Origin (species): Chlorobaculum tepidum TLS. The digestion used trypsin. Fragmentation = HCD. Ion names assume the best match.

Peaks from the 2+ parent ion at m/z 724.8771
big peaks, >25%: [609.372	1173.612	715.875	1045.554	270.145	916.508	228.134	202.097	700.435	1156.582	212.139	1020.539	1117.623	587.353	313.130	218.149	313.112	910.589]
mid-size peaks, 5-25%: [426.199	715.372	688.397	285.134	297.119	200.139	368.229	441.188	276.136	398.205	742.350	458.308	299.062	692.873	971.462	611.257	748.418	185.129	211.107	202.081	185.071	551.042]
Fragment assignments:
458.31  y(4)+
587.35  y(5)+
700.44  y(6)+
916.51  y(8)+
1045.55  y(9)+
1173.61  y(10)+
276.14  b(2)+
1156.58  y(10)-NH3+
212.14  b(2)-CH4SO+
692.87  p-CH4SO++
715.88  p-H2O++
Leading candidate: M(ox)KQETDLELLGR
How sure: very high
Modified residues: oxidation on M1 | Elemental formula: C60H105N17O22S | Calculated mass: 1447.7341 Da | Precursor mass error: +3.8 ppm | Backbone bonds with an ion: 6 of 11 | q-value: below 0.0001 | From protein: Magnesium chelatase, subunit I, putative (CT0063, Q8KGA5) | Location: 1-12 | Organism: Chlorobaculum tepidum | Measured neutral mass: 1447.740 Da